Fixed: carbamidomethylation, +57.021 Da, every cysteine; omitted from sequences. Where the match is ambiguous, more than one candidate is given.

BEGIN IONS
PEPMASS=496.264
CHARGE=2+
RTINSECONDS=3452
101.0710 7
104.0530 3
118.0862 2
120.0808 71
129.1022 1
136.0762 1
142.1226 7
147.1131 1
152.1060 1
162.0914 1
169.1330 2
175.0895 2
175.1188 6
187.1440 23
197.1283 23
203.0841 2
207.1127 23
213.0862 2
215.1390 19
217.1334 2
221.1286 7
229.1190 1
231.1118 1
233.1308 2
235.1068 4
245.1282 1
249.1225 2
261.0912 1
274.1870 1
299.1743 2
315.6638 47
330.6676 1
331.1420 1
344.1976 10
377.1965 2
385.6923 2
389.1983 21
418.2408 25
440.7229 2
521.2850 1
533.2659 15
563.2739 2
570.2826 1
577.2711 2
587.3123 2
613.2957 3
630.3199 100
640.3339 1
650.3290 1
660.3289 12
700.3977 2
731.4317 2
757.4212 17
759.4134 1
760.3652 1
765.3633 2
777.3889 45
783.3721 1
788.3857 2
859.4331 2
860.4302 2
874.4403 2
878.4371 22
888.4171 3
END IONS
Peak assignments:
mz,ion
175.12,y1
274.19,y2
418.24,y4
533.27,y5
630.32,y6
315.66,y6^2
777.39,y7
389.20,y7^2
878.44,y8
215.14,b2
760.37,y7-NH3
860.43,y8-H2O
197.13,b2-H2O
344.20,b3-H2O
613.30,b6-H2O
187.14,a2
213.09,int(PD)
217.13,int(FP-CO)
221.13,int(TF-CO)
231.11,int(TF-H2O)
245.13,int(FP)
249.12,int(TF)
120.08,Imm-F
Top candidate: ITFPDGSVR
Estimated probability: 0.99
Modified residues: none
Formula: C44H70N12O14
Calculated monoisotopic mass: 990.5134 Da
Bonds covered: 7 of 8
Residues whose order the peaks leave open: G6-S7
Probable second peptide in the scan: MAQPWAMR, 2+, precursor 495.74. Ions: b2 203.08, b3 331.14, y3 377.20, y4 563.27, y5 660.33, y6 788.39

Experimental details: Proteins were digested with trypsin. How were the spectra acquired? On Orbitrap Exploris 480, using HCD.